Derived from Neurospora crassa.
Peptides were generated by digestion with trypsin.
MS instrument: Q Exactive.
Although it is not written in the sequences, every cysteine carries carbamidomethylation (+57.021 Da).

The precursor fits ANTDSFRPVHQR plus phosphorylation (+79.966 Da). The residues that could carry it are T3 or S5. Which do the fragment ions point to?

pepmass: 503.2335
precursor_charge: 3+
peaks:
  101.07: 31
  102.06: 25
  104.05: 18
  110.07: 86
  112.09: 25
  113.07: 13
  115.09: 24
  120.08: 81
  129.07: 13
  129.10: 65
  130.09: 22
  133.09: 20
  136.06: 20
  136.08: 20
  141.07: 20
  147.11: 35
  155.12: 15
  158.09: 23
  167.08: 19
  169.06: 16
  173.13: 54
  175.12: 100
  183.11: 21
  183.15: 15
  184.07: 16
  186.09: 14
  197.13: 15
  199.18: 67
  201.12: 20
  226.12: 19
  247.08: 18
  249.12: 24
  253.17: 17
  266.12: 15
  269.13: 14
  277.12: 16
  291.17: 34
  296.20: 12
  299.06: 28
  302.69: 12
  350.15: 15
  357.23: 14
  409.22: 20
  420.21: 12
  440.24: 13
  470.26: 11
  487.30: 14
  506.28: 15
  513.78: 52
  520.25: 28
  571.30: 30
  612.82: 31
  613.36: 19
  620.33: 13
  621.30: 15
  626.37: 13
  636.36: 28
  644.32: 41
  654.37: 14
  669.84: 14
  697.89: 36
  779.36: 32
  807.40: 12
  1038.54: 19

It is T3, and not S5, that fits y8^2 at 513.78 and y9^2 at 571.30. The location is T3: ANT[Phospho]DSFRPVHQR.

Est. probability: 99%
Assignments: 175.12: y1 +R, 440.24: y3 +HQ, 636.36: y5 +PV, 513.78: y8^2 +SFR, 571.30: y9^2 +D, 186.09: b2 +AN, 612.82: y10-H3PO4^2, 669.84: y11-H3PO4^2, 169.06: b2-NH3, 269.13: b3-H3PO4, 158.09: a2, 101.07: immonium Q, 110.07: immonium H, 112.09: immonium R-NH3, 120.08: immonium F